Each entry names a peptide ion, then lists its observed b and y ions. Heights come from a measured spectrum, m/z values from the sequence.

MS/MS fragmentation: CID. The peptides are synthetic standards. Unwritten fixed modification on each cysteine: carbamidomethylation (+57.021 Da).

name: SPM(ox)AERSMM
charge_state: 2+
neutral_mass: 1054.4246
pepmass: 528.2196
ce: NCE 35
m/z  intensité  attribution
185.092  0.040  b2
281.099  0.040  y2
344.658  0.040  b6²⁺
388.174  0.120  b7²⁺
403.165  0.080  b4
436.177  0.360  y7²⁺
453.694  0.480  b8²⁺
484.704  1.000  y8²⁺
653.275  0.200  y5
688.308  0.120  b6
724.312  0.400  y6
775.340  0.160  b7
871.347  0.200  y7
906.381  0.320  b8

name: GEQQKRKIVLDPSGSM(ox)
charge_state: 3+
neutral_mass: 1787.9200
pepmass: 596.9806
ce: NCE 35
m/z  intensité  attribution
253.085  0.030  y2
310.107  0.030  y3
428.243  0.020  b7²⁺
484.785  0.030  b8²⁺
494.192  0.230  y5
531.779  0.030  y10²⁺
534.320  0.080  b9²⁺
571.283  0.020  b5
590.862  0.070  b10²⁺
609.218  0.020  y6
648.375  1.000  b11²⁺
696.902  0.040  b12²⁺
740.418  0.340  b13²⁺
768.928  0.450  b14²⁺
801.935  0.010  y14²⁺
812.444  0.810  b15²⁺
821.371  0.030  y8

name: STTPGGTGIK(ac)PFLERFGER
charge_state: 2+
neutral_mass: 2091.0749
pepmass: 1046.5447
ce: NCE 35
m/z  intensité  attribution
304.162  0.010  y2
361.183  0.060  y3
387.187  0.040  b4
444.209  0.020  b5
471.748  0.010  b10²⁺
501.230  0.010  b6
508.251  0.300  y4
520.275  0.020  b11²⁺
575.804  0.040  y9²⁺
593.809  0.030  b12²⁺
602.278  0.020  b7
650.351  0.020  b13²⁺
659.299  0.020  b8
660.857  0.110  y10²⁺
664.353  0.290  y5
714.872  0.030  b14²⁺
717.399  0.080  y11²⁺
745.909  0.140  y12²⁺
772.384  0.050  b9
792.923  0.030  b15²⁺
793.395  0.070  y6
796.433  0.130  y13²⁺
824.944  0.270  y14²⁺
853.455  0.130  y15²⁺
866.457  0.060  b16²⁺
894.968  0.070  b17²⁺
901.981  1.000  y16²⁺
906.479  0.250  y7
942.489  0.110  b10
952.505  0.250  y17²⁺
959.489  0.080  b18²⁺
1003.029  0.340  y18²⁺
1053.548  0.010  y8
1150.600  0.370  y9
1186.610  0.090  b12
1299.694  0.060  b13
1320.706  0.070  y10
1428.737  0.110  b14
1433.790  0.020  y11
1490.811  0.070  y12
1584.838  0.170  b15
1591.859  0.040  y13
1648.881  0.020  y14
1705.902  0.020  y15
1731.906  0.070  b16
1788.928  0.030  b17
1802.955  0.060  y16
1904.002  0.010  y17
1917.970  0.460  b18

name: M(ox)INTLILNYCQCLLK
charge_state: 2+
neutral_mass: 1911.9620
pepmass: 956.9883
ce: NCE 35
m/z  intensité  attribution
373.281  0.020  y3
375.170  0.040  b3
476.217  0.060  b4
533.312  0.090  y4
589.301  0.130  b5
661.370  0.070  y5
662.841  0.020  y10²⁺
702.385  0.210  b6
815.470  0.170  b7
821.401  0.290  y6
826.929  0.040  y13²⁺
883.471  0.020  y14²⁺
929.512  0.070  b8
984.464  0.310  y7
1092.576  0.090  b9
1098.507  0.800  y8
1211.591  1.000  y9
1252.606  0.020  b10
1324.675  0.570  y10
1380.665  0.030  b11
1437.759  0.090  y11
1538.807  0.060  y12
1540.696  0.020  b12
1652.850  0.050  y13
1653.780  0.060  b13
1766.864  0.050  b14

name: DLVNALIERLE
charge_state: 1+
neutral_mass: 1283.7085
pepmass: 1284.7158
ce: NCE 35
m/z  intensité  attribution
417.246  0.060  y3
513.267  0.040  b5
546.288  0.010  y4
626.351  0.040  b6
659.372  0.010  y5
739.435  0.020  b7
772.456  0.020  y6
843.493  0.050  y7
868.477  0.010  b8
957.536  0.020  y8
1024.579  0.340  b9
1056.605  0.030  y9
1137.663  0.160  b10
1169.689  1.000  y10